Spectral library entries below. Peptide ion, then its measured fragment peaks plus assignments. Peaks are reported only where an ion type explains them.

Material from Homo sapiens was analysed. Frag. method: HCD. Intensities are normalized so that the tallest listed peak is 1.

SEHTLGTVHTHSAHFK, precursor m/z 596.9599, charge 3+
110.071 / 1.00 <imm. H>
120.080 / 0.22 <imm. F>
129.102 / 0.19 <y1-H2O>
130.086 / 0.10 <y1-NH3>
147.113 / 0.21 <y1>
189.087 / 0.22 <a2>
217.082 / 0.08 <b2>
239.114 / 0.16 <int(HT)>
294.181 / 0.33 <y2>
336.133 / 0.11 <b3-H2O>
354.141 / 0.33 <b3>
414.218 / 0.10 <y7++>
455.188 / 0.13 <b4>
482.741 / 0.17 <y8++>
524.938 / 0.35 <y14+++>
532.276 / 0.08 <y9++>
589.306 / 0.18 <y5>
590.960 / 0.39 <precursor-H2O+++>
611.309 / 0.23 <y11++>
667.847 / 0.18 <y12++>
708.348 / 0.09 <y6-H2O>
718.372 / 0.41 <y13++>
726.363 / 0.23 <y6>
748.358 / 0.14 <b14++>
827.412 / 0.22 <y7>
Confidence: good